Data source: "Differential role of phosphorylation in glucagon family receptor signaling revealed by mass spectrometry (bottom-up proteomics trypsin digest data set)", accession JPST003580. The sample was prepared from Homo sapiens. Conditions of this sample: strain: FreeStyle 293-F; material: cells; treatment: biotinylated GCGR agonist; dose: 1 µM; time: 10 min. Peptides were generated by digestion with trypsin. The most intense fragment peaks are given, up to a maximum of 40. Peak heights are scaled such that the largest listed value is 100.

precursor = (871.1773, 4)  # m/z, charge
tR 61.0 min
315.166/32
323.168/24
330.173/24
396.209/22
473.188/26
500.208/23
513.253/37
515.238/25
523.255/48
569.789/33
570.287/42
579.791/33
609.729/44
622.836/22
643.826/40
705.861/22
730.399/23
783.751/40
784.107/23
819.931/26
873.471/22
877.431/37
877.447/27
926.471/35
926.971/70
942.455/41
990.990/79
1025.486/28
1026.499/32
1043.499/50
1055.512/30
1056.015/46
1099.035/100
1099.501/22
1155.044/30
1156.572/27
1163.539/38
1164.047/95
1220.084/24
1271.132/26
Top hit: KEEQEVQATLESEEVDLNAGLHGNWTLENAK [0.90]
Mods: none | Calculated monoisotopic mass: 3480.6645 Da | Explained intensity: 62% | Backbone bonds with an ion: 9 of 30 | Neutral mass: 3480.680 Da | Stretches of unproven order: K1-Q4, E5-A8, V15-N18, A19-K31
Fragment assignments:
- y3-NH3, 315.166
- EEVD internal, 473.188
- b9-H2O²⁺, 513.253
- b4, 515.238
- b10-H2O²⁺, 569.789
- b10-NH3²⁺, 570.287
- y13²⁺, 705.861
- y17²⁺, 926.471
- y17²⁺ 13C, 926.971
- b8, 942.455
- y18²⁺, 990.990
- b9-H2O, 1025.486
- b9, 1043.499
- y19²⁺, 1055.512
- y19²⁺ 13C, 1056.015
- y20²⁺, 1099.035
- y21-NH3²⁺, 1155.044
- b10, 1156.572
- y21²⁺, 1163.539
- y21²⁺ 13C, 1164.047
- y22²⁺, 1220.084